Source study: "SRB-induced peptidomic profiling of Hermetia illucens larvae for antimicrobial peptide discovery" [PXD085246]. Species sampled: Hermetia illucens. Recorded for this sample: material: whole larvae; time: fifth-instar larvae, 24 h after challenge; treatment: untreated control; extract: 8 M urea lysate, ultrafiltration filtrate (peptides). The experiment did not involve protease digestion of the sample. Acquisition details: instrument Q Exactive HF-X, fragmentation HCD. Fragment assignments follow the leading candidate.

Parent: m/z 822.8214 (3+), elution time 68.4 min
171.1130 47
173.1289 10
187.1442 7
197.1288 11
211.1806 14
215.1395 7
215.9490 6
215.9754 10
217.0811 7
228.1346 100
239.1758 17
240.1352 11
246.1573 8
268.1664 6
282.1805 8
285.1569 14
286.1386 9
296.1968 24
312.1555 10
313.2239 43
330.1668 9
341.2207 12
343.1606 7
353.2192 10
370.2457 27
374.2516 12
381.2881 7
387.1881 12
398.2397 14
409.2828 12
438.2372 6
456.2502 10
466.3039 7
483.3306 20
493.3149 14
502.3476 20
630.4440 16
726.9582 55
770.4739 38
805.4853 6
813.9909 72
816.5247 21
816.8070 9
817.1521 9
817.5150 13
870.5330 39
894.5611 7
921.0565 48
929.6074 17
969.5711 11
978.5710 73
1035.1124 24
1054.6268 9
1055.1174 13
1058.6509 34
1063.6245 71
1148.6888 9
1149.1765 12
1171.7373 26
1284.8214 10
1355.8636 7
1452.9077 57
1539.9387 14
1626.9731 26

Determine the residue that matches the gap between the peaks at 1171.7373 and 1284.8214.
The gap is 113.0841, which matches leucine or isoleucine (L/I), residue mass 113.0841.

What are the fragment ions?
y2 (246.1573) | y3 (374.2516) | y4 (502.3476) | y5 (630.4440) | y6 (816.5247) | y7 (929.6074) | y8 (1058.6509) | y9 (1171.7373) | y10 (1284.8214) | y11 (1355.8636) | y12 (1452.9077) | y12²⁺ (726.9582) | y13 (1539.9387) | y13²⁺ (770.4739) | y14 (1626.9731) | y14²⁺ (813.9909) | y15²⁺ (870.5330) | y16²⁺ (921.0565) | y17²⁺ (978.5710) | y18²⁺ (1035.1124) | y19²⁺ (1063.6245) | b2 (171.1130) | b3 (228.1346) | b4 (341.2207) | b5 (398.2397) | y14-NH3²⁺ (805.4853) | y17-H2O²⁺ (969.5711) | y19-H2O²⁺ (1054.6268) | y19-NH3²⁺ (1055.1174) | b6-H2O (493.3149) | a4 (313.2239) | a5 (370.2457) | p-NH3³⁺ (817.1521) | internal-TL-CO (187.1442) | internal-TL-H2O (197.1288) | internal-TL (215.1395) | internal-DT (217.0811) | internal-PAL (282.1805) | internal-GLD (286.1386) | internal-LDT-H2O (312.1555) | internal-LDT (330.1668) | internal-SSPA (343.1606) | internal-GLDT (387.1881)

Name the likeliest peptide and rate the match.
GLGLGLDTLSSPALIELWKKKRA
Chance of being right: 0.99

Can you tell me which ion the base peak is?
At m/z 228.1346: b3, corresponding to the first 3 residues (GLG), charge 1+.

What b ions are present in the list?
b2, b3, b4 and b5.

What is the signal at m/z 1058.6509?
The peak at m/z 1058.6509 belongs to y8, i.e. the last 8 residues (ELWKKKRA), charge 1+.